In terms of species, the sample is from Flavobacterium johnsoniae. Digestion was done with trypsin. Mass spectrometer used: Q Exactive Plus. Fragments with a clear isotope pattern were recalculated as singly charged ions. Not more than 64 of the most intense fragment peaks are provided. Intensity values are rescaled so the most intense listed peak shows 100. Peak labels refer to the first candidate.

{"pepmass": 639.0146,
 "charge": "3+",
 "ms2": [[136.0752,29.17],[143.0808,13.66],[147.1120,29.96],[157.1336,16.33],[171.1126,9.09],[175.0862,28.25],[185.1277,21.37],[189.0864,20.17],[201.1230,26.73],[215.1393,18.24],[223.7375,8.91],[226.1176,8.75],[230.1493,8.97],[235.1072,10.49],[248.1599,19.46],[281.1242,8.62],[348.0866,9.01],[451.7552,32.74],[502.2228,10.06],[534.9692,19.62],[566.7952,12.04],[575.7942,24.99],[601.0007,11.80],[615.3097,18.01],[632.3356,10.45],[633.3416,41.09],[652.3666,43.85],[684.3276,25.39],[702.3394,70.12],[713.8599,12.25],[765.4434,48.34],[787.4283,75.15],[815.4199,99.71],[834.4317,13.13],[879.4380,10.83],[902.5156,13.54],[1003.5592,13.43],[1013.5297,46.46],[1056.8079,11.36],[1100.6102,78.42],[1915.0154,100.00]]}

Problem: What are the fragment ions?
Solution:
mz,ion
136.08,imm Y
147.11,y1
201.12,int LS
230.15,y2-H2O
248.16,y2
451.76,y7(2+)
502.22,b4
566.80,b10-H2O(2+)
575.79,b10(2+)
615.31,b5
632.34,b11(2+)
633.34,parent-NH3(3+)
652.37,y5
684.33,b6-H2O
702.34,b6
713.86,b12(2+)
765.44,y6
787.43,a7
815.42,b7
834.43,b14(2+)
902.52,y7
1003.56,y8
1013.53,b9
1100.61,y9
1915.02,parent

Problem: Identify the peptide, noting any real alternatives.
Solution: {"DRTELSIPTHIYLQTK": 0.99}

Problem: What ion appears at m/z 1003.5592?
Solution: m/z 1003.5592 is assigned as y8, that is, the last 8 residues (THIYLQTK), charge 1+.

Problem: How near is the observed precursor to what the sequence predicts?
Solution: We calculate m/z 639.0143, so the error is +0.5 ppm.

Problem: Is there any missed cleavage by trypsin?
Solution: No cut occurred after R2, so the count is 1.

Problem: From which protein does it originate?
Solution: Thioredoxin-related protein (SAMN05444388_11575, A0A1M5V0N9), residues 168 to 183.